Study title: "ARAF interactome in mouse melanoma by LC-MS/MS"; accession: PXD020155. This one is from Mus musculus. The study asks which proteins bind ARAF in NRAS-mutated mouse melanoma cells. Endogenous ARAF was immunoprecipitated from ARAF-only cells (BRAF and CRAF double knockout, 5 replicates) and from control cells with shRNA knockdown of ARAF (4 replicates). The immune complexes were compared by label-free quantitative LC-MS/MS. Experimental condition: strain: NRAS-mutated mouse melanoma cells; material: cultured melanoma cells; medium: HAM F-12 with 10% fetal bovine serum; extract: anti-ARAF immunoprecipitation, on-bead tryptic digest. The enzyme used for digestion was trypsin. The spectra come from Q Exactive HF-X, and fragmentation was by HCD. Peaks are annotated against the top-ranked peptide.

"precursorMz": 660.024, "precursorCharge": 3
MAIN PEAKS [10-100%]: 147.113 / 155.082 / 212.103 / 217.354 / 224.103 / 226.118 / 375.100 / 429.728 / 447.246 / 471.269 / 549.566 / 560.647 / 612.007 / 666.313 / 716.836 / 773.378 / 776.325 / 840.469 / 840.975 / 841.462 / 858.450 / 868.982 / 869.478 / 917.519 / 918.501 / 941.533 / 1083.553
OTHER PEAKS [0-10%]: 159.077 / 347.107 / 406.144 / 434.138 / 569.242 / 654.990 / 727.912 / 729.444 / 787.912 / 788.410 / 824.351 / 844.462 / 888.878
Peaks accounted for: 147.113 y1 +K | 729.444 y7 | 941.533 y9 +PD | 471.269 y9 2+ | 727.912 y14 2+ | 840.469 y16 2+ +PQ | 868.982 y17 2+ +G | 917.519 y18 2+ +P | 612.007 y18 3+ | 224.103 b3-H2O | 840.975 y16 2+ iso1 | 869.478 y17 2+ iso1
First choice: GSPGPQGAKEKPDGELLGIK - 0.90
Formula: C86H144N24O29
Calculated monoisotopic mass: 1977.0531 Da
Matched intensity: 39%
Bond coverage: 7 of 19
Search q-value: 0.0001
Organism: Mus musculus
Measured neutral mass: 1977.050 Da
Order not fixed by the main ion series: G1-S2, P5-Q6, G7-K11, P12-D13, G14-I19